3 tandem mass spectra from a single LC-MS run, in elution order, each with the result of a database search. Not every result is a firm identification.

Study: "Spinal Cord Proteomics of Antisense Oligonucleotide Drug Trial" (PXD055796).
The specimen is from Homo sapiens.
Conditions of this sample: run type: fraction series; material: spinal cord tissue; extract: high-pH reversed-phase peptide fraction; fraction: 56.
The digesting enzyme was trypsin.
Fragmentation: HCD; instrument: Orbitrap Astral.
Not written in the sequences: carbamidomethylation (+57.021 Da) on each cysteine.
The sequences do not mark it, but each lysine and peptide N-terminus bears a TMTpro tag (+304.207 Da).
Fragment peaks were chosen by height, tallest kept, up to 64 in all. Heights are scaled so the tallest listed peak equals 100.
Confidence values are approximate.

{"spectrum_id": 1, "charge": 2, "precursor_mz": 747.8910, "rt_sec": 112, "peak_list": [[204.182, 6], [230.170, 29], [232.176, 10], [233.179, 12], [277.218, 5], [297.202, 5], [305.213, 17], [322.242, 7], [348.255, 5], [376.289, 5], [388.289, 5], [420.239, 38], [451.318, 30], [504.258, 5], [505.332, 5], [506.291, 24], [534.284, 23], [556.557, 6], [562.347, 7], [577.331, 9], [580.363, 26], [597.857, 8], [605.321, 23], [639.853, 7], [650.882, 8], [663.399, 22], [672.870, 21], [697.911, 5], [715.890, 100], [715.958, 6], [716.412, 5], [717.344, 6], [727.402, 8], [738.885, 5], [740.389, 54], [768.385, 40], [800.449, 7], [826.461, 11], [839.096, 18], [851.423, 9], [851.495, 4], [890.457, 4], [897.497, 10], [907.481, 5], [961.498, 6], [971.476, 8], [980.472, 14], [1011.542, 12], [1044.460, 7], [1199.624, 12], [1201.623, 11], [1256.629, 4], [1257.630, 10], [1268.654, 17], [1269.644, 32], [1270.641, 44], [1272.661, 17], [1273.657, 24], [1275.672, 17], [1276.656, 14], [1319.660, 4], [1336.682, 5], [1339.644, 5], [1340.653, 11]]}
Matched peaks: no ion series assigned
Proposed peptide: no peptide assigned

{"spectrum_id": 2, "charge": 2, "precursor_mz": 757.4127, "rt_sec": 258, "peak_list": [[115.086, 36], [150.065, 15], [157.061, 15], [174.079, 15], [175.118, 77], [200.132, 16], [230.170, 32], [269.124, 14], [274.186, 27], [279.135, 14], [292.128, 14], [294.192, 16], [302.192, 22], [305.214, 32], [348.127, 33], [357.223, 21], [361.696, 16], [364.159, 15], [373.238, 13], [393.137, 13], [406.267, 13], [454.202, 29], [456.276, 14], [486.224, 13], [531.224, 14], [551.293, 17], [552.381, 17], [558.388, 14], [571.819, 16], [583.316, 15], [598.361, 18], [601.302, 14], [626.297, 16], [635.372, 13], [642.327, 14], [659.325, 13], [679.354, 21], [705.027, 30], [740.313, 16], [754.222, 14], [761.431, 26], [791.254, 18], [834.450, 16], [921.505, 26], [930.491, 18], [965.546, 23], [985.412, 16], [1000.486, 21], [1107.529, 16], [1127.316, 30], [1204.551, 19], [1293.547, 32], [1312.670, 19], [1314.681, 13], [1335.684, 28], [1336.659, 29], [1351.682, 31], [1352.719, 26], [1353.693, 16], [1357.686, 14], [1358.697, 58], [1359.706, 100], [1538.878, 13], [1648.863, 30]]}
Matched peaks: y1 +R at 175.118, y2 +V at 274.186, y8 at 965.546, b4 at 761.431, y3-H2O at 357.223, y7-H2O at 834.450, a1 at 406.267, whole tag at 305.214
Proposed peptide: EDLVYQSTVR, tentative, 50%

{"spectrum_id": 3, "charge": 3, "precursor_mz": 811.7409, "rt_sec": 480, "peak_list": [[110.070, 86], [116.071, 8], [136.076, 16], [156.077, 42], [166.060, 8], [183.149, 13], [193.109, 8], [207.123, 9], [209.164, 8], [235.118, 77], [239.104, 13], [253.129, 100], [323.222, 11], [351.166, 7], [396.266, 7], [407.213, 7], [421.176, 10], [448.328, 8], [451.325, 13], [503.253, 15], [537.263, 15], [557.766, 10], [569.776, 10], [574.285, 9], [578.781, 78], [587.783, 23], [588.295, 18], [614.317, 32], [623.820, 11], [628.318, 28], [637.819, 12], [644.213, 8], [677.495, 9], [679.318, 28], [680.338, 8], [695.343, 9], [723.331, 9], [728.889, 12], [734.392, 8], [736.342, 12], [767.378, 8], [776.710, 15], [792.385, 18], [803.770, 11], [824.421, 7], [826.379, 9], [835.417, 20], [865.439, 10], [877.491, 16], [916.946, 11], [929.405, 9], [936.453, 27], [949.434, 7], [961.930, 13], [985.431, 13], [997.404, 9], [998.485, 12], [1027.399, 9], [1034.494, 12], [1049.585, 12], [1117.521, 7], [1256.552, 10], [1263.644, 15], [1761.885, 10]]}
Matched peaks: no ion series assigned
Proposed peptide: no peptide assigned